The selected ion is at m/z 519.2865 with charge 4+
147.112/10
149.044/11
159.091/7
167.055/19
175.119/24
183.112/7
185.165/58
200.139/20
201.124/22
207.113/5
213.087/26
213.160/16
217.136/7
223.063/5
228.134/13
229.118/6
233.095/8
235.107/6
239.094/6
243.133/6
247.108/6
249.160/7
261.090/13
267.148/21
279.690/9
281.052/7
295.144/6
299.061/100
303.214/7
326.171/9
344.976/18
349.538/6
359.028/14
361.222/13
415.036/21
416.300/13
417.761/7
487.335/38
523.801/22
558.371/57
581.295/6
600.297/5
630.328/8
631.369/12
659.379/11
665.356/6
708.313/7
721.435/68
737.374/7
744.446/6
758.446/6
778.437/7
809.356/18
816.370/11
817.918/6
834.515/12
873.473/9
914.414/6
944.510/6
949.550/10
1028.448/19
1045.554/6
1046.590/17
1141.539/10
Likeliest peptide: VINLDKESEPDIYAAIKR, very high, 99%
Modified residues: none
Chemical formula: C92H152N24O30
Monoisotopic mass: 2073.1106 Da
Precursor error: +3.0 ppm
Intensity explained: 51%
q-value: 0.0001
Measured neutral mass: 2073.117 Da
What each peak is:
147.112/10 <unknown>
149.044/11 <unknown>
159.091/7 <unknown>
167.055/19 <unknown>
175.119/24 <y1>
183.112/7 <unknown>
185.165/58 <a2>
200.139/20 <y3-NH3 2+>
201.124/22 <internal LD-CO>
207.113/5 <internal YA-CO>
213.087/26 <internal PD>
213.160/16 <b2>
217.136/7 <unknown>
223.063/5 <unknown>
228.134/13 <internal IN>
229.118/6 <internal LD>
233.095/8 <unknown>
235.107/6 <internal YA>
239.094/6 <unknown>
243.133/6 <unknown>
247.108/6 <unknown>
249.160/7 <unknown>
261.090/13 <unknown>
267.148/21 <unknown>
279.690/9 <y5 2+>
281.052/7 <unknown>
295.144/6 <unknown>
299.061/100 <unknown>
303.214/7 <y2>
326.171/9 <internal PDI>
344.976/18 <unknown>
349.538/6 <y9 3+>
359.028/14 <unknown>
361.222/13 <y6 2+>
415.036/21 <unknown>
416.300/13 <y3>
417.761/7 <y7 2+>
487.335/38 <y4>
523.801/22 <y9 2+>
558.371/57 <y5>
581.295/6 <unknown>
600.297/5 <unknown>
630.328/8 <unknown>
631.369/12 <unknown>
659.379/11 <unknown>
665.356/6 <unknown>
708.313/7 <unknown>
721.435/68 <y6>
737.374/7 <unknown>
744.446/6 <unknown>
758.446/6 <unknown>
778.437/7 <unknown>
809.356/18 <unknown>
816.370/11 <unknown>
817.918/6 <y14 2+>
834.515/12 <y7>
873.473/9 <unknown>
914.414/6 <unknown>
944.510/6 <unknown>
949.550/10 <y8>
1028.448/19 <unknown>
1045.554/6 <unknown>
1046.590/17 <y9>
1141.539/10 <unknown>

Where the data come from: Sample conditions: organism: human gut metagenome; material: feces; clinical group: healthy; extract: protein fraction from sequential DNA/RNA/protein extraction, in-gel tryptic digest. enzyme=trypsin. MS instrument: Q Exactive HF.